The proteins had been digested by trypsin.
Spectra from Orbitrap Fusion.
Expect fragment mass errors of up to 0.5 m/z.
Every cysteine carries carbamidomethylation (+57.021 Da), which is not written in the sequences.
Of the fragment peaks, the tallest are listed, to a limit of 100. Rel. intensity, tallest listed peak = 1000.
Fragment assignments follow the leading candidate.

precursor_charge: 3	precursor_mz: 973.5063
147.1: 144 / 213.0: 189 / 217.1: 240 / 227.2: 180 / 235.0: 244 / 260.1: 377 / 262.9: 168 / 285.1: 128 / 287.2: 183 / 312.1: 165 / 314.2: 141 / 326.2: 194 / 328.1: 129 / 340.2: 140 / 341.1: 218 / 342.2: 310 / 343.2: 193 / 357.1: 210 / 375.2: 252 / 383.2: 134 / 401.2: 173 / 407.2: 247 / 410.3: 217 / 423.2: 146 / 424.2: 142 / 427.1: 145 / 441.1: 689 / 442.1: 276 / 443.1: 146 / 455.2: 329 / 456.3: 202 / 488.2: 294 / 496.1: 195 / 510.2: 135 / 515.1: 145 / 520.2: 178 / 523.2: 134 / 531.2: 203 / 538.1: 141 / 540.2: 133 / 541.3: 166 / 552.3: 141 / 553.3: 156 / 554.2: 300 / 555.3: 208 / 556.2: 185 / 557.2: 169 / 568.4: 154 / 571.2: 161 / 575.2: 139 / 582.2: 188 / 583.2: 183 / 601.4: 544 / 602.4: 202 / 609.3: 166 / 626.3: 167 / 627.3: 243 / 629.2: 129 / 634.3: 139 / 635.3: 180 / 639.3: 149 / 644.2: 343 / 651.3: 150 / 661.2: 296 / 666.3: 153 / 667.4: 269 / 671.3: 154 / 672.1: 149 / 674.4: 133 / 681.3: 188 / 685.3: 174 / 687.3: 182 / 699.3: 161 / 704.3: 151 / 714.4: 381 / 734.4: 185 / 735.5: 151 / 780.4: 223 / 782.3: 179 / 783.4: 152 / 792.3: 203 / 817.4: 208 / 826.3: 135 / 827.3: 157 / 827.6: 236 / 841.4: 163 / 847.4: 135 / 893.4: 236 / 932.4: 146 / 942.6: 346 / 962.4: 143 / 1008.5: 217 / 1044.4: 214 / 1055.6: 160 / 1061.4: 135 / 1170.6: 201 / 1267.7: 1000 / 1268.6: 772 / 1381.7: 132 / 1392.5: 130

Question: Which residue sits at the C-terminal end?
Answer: That is lysine (K).

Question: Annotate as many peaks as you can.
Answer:
147.1  y1 +K
260.1  y2 +L
375.2  y3 +D
488.2  y4 +L
601.4  y5 +L
714.4  y6 +I
827.6  y7 +L
942.6  y8 +D
1055.6  y9 +L
1170.6  y10 +D
1267.7  y11 +P
1381.7  y12 +N
235.0  b2 +FS
661.2  b6
817.4  b8 +GV
932.4  b9 +D
1061.4  b10 +E
826.3  b15++
357.1  y3-H2O
217.1  b2-H2O
644.2  b6-NH3
1044.4  b10-NH3
520.2  a5
531.2  b5-NH3 or b10++
602.4  y5 iso1
1268.6  y11 iso1

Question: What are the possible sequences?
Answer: {"FSQANLGVDEITDFNPDLDLILLDLK": "99%"}